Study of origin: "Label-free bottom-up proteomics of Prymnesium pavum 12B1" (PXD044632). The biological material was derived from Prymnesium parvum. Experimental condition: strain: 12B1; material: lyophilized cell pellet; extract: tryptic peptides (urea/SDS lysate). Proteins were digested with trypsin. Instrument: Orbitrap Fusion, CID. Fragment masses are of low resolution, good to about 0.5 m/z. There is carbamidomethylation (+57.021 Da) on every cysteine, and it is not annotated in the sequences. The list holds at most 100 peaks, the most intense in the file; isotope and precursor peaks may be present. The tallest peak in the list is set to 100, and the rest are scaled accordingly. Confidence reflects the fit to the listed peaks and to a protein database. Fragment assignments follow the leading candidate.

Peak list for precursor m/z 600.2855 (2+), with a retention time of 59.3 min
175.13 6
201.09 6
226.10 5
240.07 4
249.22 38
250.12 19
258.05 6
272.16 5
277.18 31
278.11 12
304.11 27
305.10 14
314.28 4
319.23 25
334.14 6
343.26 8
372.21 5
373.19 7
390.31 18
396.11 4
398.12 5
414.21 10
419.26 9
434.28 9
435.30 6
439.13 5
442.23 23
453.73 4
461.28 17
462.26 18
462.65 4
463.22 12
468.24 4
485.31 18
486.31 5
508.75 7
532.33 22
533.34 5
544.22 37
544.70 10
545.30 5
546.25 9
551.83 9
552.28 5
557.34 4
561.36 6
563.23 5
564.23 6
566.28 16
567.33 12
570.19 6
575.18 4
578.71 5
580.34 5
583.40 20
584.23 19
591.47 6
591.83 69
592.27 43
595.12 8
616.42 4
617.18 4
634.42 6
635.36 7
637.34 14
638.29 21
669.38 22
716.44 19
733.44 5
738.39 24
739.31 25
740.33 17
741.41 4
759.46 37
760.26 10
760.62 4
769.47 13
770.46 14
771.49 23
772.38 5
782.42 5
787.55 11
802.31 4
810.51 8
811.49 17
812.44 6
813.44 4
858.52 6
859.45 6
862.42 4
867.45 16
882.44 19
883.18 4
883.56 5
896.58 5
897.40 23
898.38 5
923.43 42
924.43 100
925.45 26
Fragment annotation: 175.13: y1 +R, 304.11: y2 +E, 419.26: y3 +D, 566.28: y4 +F, 637.34: y5 +A, 319.23: y5++, 738.39: y6 +T, 923.43: y9 +GGA, 544.22: y10++ +Y, 277.18: b2 +LY, 334.14: b3 +G, 462.26: b5 +GA, 563.23: b6 +T, 634.42: b7 +A, 896.58: b9 +FD, 373.19: b4-H2O, 616.42: b7-H2O, 249.22: a2, 592.27: p-NH3++
Suggested sequence: LYGGATAFDER
Posterior probability: 0.99
Next best: none
PTMs: none; Elemental formula: C53H78N14O18; Monoisotopic mass: 1198.5619 Da; Bond coverage: 9 of 10; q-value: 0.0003; Protein: CTP synthase (AB1Y20_015170, A0AB34JXR5); Residues: 597-607; Measured neutral mass: 1198.556 Da